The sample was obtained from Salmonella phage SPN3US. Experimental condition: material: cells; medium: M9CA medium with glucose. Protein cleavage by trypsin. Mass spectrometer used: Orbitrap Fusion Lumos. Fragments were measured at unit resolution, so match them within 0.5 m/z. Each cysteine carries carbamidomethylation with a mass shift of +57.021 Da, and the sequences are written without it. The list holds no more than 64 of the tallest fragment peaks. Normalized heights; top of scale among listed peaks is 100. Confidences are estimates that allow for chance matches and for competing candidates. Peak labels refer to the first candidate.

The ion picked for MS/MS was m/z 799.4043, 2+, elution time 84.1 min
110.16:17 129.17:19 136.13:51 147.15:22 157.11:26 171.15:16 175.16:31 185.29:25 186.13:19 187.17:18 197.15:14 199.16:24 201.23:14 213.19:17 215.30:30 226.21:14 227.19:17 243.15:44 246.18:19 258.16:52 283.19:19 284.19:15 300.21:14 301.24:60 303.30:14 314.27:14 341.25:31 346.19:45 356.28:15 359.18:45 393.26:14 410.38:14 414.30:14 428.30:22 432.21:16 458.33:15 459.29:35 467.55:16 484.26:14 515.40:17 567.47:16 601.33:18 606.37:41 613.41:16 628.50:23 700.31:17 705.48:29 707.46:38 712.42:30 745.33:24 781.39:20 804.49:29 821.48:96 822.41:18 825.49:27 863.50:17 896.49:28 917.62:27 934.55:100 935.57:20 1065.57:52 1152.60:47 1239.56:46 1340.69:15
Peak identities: 175.16 [y1 +R], 346.19 [y3 +GN], 459.29 [y4 +L], 606.37 [y5 +F], 707.46 [y6 +T], 821.48 [y7 +N], 934.55 [y8 +I], 1065.57 [y9 +M], 1152.60 [y10 +S], 1239.56 [y11 +S], 1340.69 [y12 +T], 258.16 [b3 +SGL], 359.18 [b4 +T], 157.11 [y1-18], 341.25 [b4-18], 428.30 [b5-18], 515.40 [b6-18], 863.50 [a9], 822.41 [y7 iso1], 935.57 [y8 iso1]
Possible sequences:
#1 SGLTSSMINTFLGNR	firm
Modified residues: none
Mass error: +0.7 ppm
Explained intensity: 46%
Cleavages seen: 11 of 14
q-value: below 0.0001
Stretches of unproven order: S1-L3, G13-N14